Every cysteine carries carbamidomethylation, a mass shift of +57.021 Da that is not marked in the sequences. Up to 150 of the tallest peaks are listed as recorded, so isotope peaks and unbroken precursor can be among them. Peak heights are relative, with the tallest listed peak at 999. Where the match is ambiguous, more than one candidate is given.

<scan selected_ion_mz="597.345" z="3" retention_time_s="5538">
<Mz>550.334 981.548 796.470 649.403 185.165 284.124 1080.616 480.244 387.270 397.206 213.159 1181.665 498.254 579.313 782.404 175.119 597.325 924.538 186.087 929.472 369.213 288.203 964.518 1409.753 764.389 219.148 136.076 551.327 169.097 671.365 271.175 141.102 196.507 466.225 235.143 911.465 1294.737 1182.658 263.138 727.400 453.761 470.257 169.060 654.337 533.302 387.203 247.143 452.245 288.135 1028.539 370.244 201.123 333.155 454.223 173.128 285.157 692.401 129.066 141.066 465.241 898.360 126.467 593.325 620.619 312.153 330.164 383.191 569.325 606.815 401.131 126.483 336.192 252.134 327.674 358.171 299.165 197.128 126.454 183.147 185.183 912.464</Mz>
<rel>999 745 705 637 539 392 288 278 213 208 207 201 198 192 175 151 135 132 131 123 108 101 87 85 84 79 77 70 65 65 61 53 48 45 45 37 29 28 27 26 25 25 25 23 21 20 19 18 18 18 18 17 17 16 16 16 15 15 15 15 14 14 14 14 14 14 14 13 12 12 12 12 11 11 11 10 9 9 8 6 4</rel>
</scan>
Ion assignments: 175.119 y1 +R, 288.203 y2 +I, 387.270 y3 +V, 550.334 y4 +Y, 649.403 y5 +V, 796.470 y6 +F, 981.548 y8 +GQ, 1080.616 y9 +V, 1181.665 y10 +T, 213.159 b2 +LV, 271.175 y2-NH3, 370.244 y3-NH3, 533.302 y4-NH3, 964.518 y8-NH3, 692.401 b7-H2O, 185.165 a2, 141.102 int. PA-CO, 169.097 int. PA, 173.128 int. TV-CO, 186.087 int. GQ, 197.128 int. VP, 201.123 int. TV, 219.148 int. FV-CO, 235.143 int. VY-CO, 247.143 int. FV, 263.138 int. VY, 284.124 int. PAD, 285.157 int. VGQ, 312.153 int. DLT-H2O, 330.164 int. DLT, 333.155 int. GQF, 383.191 int. VPAD, 397.206 int. PADL, 498.254 int. PADLT, 597.325 int. PADLTV, 136.076 imm. Y, 1182.658 y10 iso1
Rank 1: LVPADLTVGQFVYVIR [99%]
Modified residues: none; Molecular formula: C85H136N20O22; Calculated monoisotopic mass: 1789.0138 Da; Explained intensity: 77%; Bonds covered: 10 of 15; Observed mass: 1789.013 Da; Order not fixed by the main ion series: L1-V2, P3-L6, G9-Q10

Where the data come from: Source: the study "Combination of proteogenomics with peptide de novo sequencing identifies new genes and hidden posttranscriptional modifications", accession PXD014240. The biological material was derived from Sordaria macrospora. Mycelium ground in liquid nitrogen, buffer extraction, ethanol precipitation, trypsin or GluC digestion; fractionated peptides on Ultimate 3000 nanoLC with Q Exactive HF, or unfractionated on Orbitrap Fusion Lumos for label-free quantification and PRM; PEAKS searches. Experimental condition: strain: R19027 (wild type); genotype: wild type; genome: PRJNA391581; material: mycelium; time: 7 days; medium: BMM liquid medium; method: trypsin digestion, pH 8. Protease: trypsin.